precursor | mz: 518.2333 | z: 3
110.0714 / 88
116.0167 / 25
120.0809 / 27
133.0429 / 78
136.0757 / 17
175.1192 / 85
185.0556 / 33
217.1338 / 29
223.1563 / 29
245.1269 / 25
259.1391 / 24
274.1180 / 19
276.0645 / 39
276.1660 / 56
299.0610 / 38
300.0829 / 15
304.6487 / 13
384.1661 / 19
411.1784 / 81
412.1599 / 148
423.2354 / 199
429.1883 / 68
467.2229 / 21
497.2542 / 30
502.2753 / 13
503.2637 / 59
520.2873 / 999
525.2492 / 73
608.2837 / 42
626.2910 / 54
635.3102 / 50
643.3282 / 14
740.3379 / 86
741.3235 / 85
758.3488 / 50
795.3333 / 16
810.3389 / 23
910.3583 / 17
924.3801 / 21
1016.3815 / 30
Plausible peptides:
#1 QYHITDC(cam)DPFTR (confident)
Modified residues: carbamidomethylation on C7
Formula: C67H97N19O22S
Precursor mass error: +0.3 ppm
Observed mass: 1551.678 Da
Order not shown by the fragments: Q1-H3, I4-T5
Peak labels: {"y1": 175.1192, "y2": 276.1660, "y3": 423.2354, "y4": 520.2873, "y5": 635.3102, "y6": 795.3333, "y7": 910.3583, "b3": 429.1883, "b5": 643.3282, "b6": 758.3488, "y2-NH3": 259.1391, "y4-H2O": 502.2753, "y4-NH3": 503.2637, "b2-H2O": 274.1180, "b3-H2O": 411.1784, "b3-NH3": 412.1599, "b4-NH3": 525.2492, "b5-NH3": 626.2910, "b6-H2O": 740.3379, "b6-NH3": 741.3235, "b8-NH3": 1016.3815, "internal PF-CO": 217.1338, "internal PF": 245.1269, "internal DC(cam)": 276.0645, "internal HITD": 467.2229, "H immonium": 110.0714, "F immonium": 120.0809, "C(cam) immonium": 133.0429, "Y immonium": 136.0757}

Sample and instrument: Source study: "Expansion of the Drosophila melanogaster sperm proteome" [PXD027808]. Organism: Drosophila melanogaster. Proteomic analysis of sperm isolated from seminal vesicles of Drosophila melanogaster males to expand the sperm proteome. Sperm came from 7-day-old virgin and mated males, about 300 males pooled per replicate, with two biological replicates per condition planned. Protease: trypsin. Measured on Q Exactive.